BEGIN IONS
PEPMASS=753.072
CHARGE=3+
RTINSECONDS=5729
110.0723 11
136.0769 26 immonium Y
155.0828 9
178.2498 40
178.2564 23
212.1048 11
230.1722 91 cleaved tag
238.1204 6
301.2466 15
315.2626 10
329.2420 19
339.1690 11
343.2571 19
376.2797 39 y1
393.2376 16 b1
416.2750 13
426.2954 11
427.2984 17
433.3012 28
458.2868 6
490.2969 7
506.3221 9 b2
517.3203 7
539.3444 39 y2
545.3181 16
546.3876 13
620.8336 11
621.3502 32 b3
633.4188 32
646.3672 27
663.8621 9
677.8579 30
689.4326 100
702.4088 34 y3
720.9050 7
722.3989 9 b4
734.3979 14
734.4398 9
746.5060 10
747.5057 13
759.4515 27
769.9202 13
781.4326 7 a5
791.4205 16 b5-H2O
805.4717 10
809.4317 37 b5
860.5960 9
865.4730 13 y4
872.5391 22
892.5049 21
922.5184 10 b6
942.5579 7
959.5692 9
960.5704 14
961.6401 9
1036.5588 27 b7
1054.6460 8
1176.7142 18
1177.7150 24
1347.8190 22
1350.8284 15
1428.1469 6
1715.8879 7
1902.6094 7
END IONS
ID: (+229.16)-YIDTSLNPGTTYYYK(+229.16)
How sure: high
PTMs: a TMT 6/10/11-plex tag on the N-terminus and a TMT 6/10/11-plex tag on K15
Chemical formula: C100[13C]8H159N19[15N]2O31
Bonds covered: 11 of 14
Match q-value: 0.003
Taxon: Desulfitobacterium hafniense
Observed mass: 2256.194 Da
Peptide ends: one end was not made by the enzyme

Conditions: The sample was sourced from Desulfitobacterium hafniense DCB-2. Experimental condition: strain: DCB-2; material: cells; extract: OFF-Gel peptide fraction; fraction: 05. Enzyme used for proteolysis: trypsin. Fragmentation was carried out by HCD, with Orbitrap Fusion Lumos as the instrument.